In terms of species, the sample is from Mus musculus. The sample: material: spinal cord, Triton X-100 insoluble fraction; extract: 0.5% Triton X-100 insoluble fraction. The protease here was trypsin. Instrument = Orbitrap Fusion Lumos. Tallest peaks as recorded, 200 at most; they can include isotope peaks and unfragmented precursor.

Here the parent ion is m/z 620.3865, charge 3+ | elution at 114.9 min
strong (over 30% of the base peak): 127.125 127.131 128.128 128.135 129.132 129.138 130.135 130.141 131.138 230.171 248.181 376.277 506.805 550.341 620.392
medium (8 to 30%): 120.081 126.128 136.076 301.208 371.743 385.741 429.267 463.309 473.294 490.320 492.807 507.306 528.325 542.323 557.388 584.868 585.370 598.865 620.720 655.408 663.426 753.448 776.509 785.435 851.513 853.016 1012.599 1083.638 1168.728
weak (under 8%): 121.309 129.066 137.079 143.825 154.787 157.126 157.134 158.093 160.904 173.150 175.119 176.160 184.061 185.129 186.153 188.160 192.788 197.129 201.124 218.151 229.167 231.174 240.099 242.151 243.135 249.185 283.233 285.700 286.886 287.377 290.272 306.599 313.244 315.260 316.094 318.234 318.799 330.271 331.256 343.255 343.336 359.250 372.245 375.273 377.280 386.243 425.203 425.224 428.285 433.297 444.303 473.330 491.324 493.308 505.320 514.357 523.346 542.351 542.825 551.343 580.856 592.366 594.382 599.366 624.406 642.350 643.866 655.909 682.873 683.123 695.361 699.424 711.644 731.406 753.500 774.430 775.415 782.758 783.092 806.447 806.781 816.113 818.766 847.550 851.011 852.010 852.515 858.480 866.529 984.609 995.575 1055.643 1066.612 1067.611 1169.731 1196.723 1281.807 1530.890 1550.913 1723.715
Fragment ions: y(1) 376.277, y(2) 463.309, y(3) 550.341, y(4) 663.426, y(5) 776.509, y(6) 847.550, b(1) 301.208, b(3)^2 285.700, b(5)^2 385.741, b(7) 1012.599, b(7)^2 506.805, b(8) 1083.638, b(8)^2 542.323, b(9) 1196.723, b(9)^2 598.865, b(10)^2 655.408, y(1)-NH3 359.250, b(4)-NH3 624.406, b(5)-NH3 753.448, b(6)-NH3 866.529, b(7)-NH3 995.575, b(8)-NH3 1066.612, a(7) 984.609, a(8) 1055.643, a(9) 1168.728, intact tag 230.171, reporter ion 126.128, reporter ion 127.125, reporter ion 127.131, reporter ion 128.128, reporter ion 128.135, reporter ion 129.132, reporter ion 129.138, reporter ion 130.135, reporter ion 130.141, reporter ion 131.138, intact tag isotope 231.174, y(1) isotope 377.280, b(5)^2 isotope 386.243, b(7)^2 isotope 507.306, b(8)^2 isotope 542.825, y(3) isotope 551.343, b(9)^2 isotope 599.366, b(10)^2 isotope 655.909, b(8)-NH3 isotope 1067.611, a(9) isotope 1169.731
Shortlist: {"[TMT6plex]-ALRAELEALLSSK[TMT6plex]": "99%"}
PTMs: a TMT 6/10/11-plex tag on the N-terminus and a TMT 6/10/11-plex tag on K13 | Chemical formula: C77[13C]8H149N19[15N]2O24 | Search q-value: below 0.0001 | Protein match: Myosin-14 (Myh14, Q6URW6) | Taxon: Mus musculus | Measured neutral mass: 1858.138 Da